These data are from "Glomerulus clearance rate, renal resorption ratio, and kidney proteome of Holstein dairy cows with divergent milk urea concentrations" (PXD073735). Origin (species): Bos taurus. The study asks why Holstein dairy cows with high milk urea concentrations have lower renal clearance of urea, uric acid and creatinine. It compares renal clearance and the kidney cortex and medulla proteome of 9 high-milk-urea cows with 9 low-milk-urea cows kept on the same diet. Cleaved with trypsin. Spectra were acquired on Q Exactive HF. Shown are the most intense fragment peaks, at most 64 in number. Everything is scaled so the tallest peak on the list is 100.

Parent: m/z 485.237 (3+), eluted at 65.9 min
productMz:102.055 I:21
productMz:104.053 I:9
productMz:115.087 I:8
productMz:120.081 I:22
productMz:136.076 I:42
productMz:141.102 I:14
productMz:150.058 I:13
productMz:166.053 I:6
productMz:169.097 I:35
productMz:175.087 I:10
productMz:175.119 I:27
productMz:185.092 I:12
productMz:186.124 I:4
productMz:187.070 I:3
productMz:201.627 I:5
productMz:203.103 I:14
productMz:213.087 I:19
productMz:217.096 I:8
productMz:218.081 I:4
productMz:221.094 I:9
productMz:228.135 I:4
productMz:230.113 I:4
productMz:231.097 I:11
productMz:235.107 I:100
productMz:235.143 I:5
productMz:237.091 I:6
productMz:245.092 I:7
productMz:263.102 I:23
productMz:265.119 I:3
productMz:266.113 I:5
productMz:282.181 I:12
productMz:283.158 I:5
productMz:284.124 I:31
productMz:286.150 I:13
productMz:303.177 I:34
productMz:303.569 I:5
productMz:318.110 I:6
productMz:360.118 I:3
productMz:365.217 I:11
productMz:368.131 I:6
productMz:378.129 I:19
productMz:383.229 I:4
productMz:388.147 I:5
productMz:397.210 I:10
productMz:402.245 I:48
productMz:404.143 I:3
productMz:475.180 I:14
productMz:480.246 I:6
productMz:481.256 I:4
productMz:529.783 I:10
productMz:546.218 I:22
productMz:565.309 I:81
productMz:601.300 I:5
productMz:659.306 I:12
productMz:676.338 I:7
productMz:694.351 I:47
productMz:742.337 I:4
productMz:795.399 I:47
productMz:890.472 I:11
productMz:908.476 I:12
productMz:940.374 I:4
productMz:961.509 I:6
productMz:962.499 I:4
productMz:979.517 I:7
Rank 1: DFDPALTEYVQR (confidence 0.99)
Modifications: none
Elemental formula: C65H96N16O22
Explained intensity: 85%
Bond coverage: 10 of 11
Residues whose order the peaks leave open: D1-F2
Fragment ions: {"a2": 235.107, "y4": 565.309, "y3": 402.245, "y5": 694.351, "y6": 795.399, "immonium Y": 136.076, "internal PA": 169.097, "y2": 303.177, "internal DPA": 284.124, "y1": 175.119, "b2": 263.102, "b5": 546.218, "immonium F": 120.081, "immonium E": 102.055, "b3": 378.129, "internal DP": 213.087, "internal TE-CO": 203.103, "b4": 475.180, "internal PA-CO": 141.102, "y2-NH3": 286.150, "internal DP-CO": 185.092, "b6": 659.306, "y7": 908.476, "internal PAL": 282.181, "internal TE": 231.097, "y7-H2O": 890.472, "internal DPAL": 397.210, "y9-H2O(2+)": 529.783, "y8": 979.517, "b2-H2O": 245.092, "y5-H2O": 676.338, "y8-H2O": 961.509, "y3(2+)": 201.627, "y4(2+)": 283.158, "internal VQ": 228.135, "internal PALT": 383.229, "y8-H2O(2+)": 481.256, "y8-NH3": 962.499, "b7-H2O": 742.337, "b3-H2O": 360.118}